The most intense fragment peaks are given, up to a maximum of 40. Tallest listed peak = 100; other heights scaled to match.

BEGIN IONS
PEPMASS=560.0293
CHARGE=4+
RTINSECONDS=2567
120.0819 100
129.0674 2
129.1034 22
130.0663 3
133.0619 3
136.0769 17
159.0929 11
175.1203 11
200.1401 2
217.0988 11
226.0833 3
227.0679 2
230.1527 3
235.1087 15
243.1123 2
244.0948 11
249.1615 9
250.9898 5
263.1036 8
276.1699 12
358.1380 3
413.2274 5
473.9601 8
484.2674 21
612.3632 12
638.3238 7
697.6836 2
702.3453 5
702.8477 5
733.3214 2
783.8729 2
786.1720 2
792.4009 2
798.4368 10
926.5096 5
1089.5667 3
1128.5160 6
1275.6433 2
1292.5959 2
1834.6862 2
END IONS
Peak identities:
120.0819  imm. F
136.0769  imm. Y
159.0929  imm. W
175.1203  y1
200.1401  internal KA
230.1527  internal TK
235.1087  a2
243.1123  internal QN
244.0948  internal DQ
263.1036  b2
358.1380  internal DQN
413.2274  y3
484.2674  y4
612.3632  y5
638.3238  y9++
733.3214  b6
798.4368  y6
926.5096  y7
1089.5667  y8
1275.6433  y9
Interpretation: FDQNLDTKWYQWKATHR
ID confidence: near certain
Elemental formula: C103H145N29O28 | Theoretical neutral mass: 2236.0814 Da | Intensity explained: 69% | Cleavages seen: 10 of 16 | Taxon: Homo sapiens | Measured neutral mass: 2236.088 Da

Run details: organism=Homo sapiens. Digest: trypsin. Fragmentation = HCD.